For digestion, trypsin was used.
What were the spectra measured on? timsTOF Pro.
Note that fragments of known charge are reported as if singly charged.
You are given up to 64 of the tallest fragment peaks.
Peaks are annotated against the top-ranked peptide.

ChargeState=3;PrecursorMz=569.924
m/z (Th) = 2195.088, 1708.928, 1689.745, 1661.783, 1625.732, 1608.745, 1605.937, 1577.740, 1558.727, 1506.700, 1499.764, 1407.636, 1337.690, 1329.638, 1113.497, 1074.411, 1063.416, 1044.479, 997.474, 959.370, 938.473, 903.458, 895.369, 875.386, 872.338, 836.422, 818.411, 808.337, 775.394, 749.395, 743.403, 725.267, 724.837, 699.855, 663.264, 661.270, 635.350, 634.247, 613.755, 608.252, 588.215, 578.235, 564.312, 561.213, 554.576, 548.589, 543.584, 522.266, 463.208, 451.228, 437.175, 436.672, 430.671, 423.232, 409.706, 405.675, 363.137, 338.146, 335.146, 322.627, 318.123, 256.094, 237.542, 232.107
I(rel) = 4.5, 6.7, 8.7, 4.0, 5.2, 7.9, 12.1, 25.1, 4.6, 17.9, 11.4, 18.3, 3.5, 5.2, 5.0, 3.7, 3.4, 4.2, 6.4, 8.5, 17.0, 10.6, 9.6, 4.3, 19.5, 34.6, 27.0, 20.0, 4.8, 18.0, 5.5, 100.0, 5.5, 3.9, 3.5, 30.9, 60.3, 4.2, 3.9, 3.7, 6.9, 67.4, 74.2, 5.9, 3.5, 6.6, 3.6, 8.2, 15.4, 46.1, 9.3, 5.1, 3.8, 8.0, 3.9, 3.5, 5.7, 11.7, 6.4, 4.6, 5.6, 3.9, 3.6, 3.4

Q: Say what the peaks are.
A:
  335.146 y2
  463.208 y3
  232.107 y3^2
  578.235 y4
  725.267 y5
  363.137 y5^2
  872.338 y6
  436.672 y6^2
  959.370 y7
  338.146 b3
  451.228 b4
  564.312 b5
  635.350 b6
  749.395 b7
  836.422 b8
  318.123 y2-17
  561.213 y4-17
  661.270 y5-64
  808.337 y6-64
  895.369 y7-64
  1506.700 y13-64
  818.411 b8-18
  409.706 b8-18^2
  1113.497 b10-17
  423.232 a4
  548.589 precursor-64^3

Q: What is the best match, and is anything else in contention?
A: HAELIANSFM[Oxidation]DQC[Carbamidomethyl]R
Match confidence: firm, 99%